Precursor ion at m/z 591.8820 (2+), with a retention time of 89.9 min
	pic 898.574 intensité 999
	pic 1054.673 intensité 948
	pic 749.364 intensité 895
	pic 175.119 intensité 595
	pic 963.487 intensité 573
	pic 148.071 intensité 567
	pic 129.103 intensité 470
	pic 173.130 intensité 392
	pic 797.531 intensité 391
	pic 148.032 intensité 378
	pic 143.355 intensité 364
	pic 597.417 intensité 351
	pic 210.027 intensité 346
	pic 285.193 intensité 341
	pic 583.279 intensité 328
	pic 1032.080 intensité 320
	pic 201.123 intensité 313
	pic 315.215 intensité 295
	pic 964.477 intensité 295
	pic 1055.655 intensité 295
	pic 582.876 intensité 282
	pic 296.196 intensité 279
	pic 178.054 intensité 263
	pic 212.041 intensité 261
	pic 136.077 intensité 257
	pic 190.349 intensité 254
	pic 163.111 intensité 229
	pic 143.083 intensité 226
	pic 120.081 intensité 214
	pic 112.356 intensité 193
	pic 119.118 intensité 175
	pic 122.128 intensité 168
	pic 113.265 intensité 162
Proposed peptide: KGVTSILPVLR
Est. probability: 0.99
Other candidates: -
Modified residues: none
Error: -0.1 ppm
Bond coverage: 5 of 10
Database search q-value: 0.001
Protein's organism: Homo sapiens
Order not shown by the fragments: G2-V3, S5-I6, L7-L10
Fragment matches:
m/z 175.119: y1 +R
m/z 597.417: y5
m/z 797.531: y7 +SI
m/z 898.574: y8 +T
m/z 1054.673: y10 +GV
m/z 285.193: b3 +KGV
m/z 582.876: precursor-H2O^2+

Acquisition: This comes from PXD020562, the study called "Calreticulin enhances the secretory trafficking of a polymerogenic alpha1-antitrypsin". Sample: Homo sapiens. The sample: strain: Huh7.5; material: hepatoma cells; treatment: transfected with eYFP-ATZ; extract: GFP-Trap pull-down of eYFP-ATZ. The proteins underwent trypsin digestion. Precursor fragmentation: HCD.